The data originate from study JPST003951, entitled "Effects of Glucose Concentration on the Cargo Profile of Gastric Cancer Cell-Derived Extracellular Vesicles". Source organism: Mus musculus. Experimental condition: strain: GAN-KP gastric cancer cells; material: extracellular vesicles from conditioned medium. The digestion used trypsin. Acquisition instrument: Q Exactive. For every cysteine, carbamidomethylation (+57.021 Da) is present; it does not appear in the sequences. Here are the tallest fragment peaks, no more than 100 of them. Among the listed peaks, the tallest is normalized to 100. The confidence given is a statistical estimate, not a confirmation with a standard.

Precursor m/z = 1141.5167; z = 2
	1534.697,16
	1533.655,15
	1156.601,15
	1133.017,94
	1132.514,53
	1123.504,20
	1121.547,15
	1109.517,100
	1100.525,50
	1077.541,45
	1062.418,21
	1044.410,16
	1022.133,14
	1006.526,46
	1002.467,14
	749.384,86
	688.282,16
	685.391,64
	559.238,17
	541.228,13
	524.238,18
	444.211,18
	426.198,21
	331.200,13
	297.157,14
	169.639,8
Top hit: EGKEDEASTDVDEKPKETM[Oxidation]K (very likely)
Molecular formula: C92H152N24O41S
Theoretical neutral mass: 2281.0268 Da
Precursor mass error: -3.5 ppm
Intensity explained: 78%
Backbone bonds with an ion: 8 of 19
Precursor neutral mass: 2281.019 Da
Order taken from the database: E1-E4, A7-D10, E13-K14, P15-K16, E17-K20
What each peak is:
297.157 b3-H2O
331.200 y3-CH4SO
426.198 b4-H2O
444.211 b4
524.238 y4
541.228 b5-H2O
559.238 b5
685.391 y6-CH4SO
688.282 b6
749.384 y6
1006.526 y8
1044.410 b10-H2O
1062.418 b10
1109.517 prec-CH4SO(2+)
1121.547 y9
1132.514 prec-H2O(2+)
1133.017 prec-NH3(2+)
1533.655 b14